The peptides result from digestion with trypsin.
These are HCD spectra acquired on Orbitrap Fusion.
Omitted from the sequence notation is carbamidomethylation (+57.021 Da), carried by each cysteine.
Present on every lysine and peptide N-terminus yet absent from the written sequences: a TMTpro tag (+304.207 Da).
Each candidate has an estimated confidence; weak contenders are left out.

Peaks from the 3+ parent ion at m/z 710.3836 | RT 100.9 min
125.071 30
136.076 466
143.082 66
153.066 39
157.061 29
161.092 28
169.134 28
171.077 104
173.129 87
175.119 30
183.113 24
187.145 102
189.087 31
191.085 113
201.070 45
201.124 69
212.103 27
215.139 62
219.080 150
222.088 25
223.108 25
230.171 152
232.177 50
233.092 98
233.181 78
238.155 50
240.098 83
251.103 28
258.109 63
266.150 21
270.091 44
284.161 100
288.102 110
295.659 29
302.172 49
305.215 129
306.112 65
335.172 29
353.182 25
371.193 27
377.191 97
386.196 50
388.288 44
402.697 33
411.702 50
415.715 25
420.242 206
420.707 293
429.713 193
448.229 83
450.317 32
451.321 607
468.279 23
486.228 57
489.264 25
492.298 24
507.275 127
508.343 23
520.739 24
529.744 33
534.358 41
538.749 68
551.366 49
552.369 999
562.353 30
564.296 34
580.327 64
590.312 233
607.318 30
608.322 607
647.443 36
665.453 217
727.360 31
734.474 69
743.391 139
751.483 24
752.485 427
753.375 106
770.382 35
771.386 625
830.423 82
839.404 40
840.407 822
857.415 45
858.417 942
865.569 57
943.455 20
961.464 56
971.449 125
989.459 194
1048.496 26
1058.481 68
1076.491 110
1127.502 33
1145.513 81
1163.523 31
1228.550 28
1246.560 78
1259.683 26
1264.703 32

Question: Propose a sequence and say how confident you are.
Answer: DSTYSMSSTLSLTK
Estimated confidence: 99%

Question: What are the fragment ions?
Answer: {"136.076": "immonium Y", "161.092": "internal-ST-CO", "171.077": "internal-ST-H2O", "173.129": "internal-LS-CO", "183.113": "internal-LS-H2O", "187.145": "internal-TL-CO", "189.087": "internal-ST", "191.085": "internal-SM-CO", "201.070": "internal-SM-H2O", "201.124": "internal-LS", "215.139": "internal-TL", "219.080": "internal-SM", "223.108": "internal-YS-CO", "233.092": "internal-YS-H2O", "251.103": "internal-YS", "284.161": "internal-STL-H2O", "288.102": "internal-SMS-H2O", "302.172": "internal-STL", "305.215": "whole tag", "306.112": "internal-SMS", "420.242": "b1+", "451.321": "y1+", "489.264": "b2-H2O+", "507.275": "b2+", "534.358": "y2-H2O+", "552.369": "y2+", "580.327": "a3+", "590.312": "b3-H2O+", "608.322": "b3+", "647.443": "y3-H2O+", "665.453": "y3+", "734.474": "y4-H2O+", "743.391": "a4+", "752.485": "y4+", "753.375": "b4-H2O+", "771.386": "b4+", "830.423": "a5+", "840.407": "b5-H2O+", "858.417": "b5+", "865.569": "y5+", "961.464": "a6+", "971.449": "b6-H2O+", "989.459": "b6+", "1048.496": "a7+", "1058.481": "b7-H2O+", "1076.491": "b7+", "1145.513": "b8-H2O+", "1163.523": "b8+", "1246.560": "b9-H2O+"}